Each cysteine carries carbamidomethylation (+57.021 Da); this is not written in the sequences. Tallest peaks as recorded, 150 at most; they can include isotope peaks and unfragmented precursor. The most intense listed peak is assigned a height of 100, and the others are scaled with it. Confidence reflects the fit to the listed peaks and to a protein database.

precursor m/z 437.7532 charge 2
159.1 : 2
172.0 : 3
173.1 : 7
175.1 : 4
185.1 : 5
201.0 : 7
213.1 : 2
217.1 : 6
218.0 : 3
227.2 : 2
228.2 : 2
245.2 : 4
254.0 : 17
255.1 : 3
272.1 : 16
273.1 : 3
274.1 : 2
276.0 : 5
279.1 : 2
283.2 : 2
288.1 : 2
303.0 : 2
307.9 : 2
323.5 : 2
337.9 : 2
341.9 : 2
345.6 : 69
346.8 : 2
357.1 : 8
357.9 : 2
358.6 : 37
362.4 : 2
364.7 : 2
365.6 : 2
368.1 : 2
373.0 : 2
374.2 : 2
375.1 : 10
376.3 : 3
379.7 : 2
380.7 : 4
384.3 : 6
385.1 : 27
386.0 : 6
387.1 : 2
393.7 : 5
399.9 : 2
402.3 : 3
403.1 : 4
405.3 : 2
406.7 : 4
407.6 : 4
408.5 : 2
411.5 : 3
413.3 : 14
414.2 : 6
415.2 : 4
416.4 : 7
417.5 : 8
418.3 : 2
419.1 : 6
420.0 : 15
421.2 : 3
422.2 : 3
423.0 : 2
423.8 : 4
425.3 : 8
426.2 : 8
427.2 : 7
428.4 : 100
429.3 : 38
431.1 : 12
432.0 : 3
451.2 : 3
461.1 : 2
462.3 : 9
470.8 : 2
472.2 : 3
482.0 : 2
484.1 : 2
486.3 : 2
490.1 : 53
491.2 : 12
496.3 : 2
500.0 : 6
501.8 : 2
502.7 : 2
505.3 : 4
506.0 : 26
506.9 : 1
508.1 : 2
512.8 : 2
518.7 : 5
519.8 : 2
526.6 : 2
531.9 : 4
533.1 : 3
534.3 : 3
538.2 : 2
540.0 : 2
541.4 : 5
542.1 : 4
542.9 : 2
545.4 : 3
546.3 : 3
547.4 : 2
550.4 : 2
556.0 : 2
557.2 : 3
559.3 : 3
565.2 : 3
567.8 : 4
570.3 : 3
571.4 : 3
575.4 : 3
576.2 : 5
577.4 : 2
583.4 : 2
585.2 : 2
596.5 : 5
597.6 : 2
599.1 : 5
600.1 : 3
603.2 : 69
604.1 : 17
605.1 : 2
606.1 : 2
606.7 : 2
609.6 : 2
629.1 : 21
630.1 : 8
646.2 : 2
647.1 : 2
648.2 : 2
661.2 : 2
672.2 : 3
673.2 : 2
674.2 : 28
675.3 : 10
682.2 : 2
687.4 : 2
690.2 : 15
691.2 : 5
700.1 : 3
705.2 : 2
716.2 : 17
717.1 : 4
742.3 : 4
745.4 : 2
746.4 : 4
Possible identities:
#1 GTIIDVTR (prob. 0.99)
Modified residues: none
Formula: C37H67N11O13
Calculated mass: 873.4920 Da
Error: -0.2 ppm
Order not fixed by the main ion series: G1-T2, T7-R8
Assigned peaks: b3-H2O+ (254.0) | b3+ (272.1) | y2+ (276.0) | y6++ (358.6) | y3+ (375.1) | y3+ iso1 (376.3) | b4+ (385.1) | b4+ iso1 (386.0) | parent-H2O++ (428.4) | y4+ (490.1) | y4+ iso1 (491.2) | y5-H2O+ (585.2) | y5+ (603.2) | y5+ iso1 (604.1) | y6+ (716.2) | y6+ iso1 (717.1)

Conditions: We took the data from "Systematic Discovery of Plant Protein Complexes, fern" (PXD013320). Sample species: Ceratopteris richardii. Recorded for this sample: run type: fraction series; material: frond extract; extract: native extract, size exclusion chromatography. Proteins were proteolysed with trypsin. Instrument for these spectra: Orbitrap Fusion. Fragment tolerance: 0.5 m/z.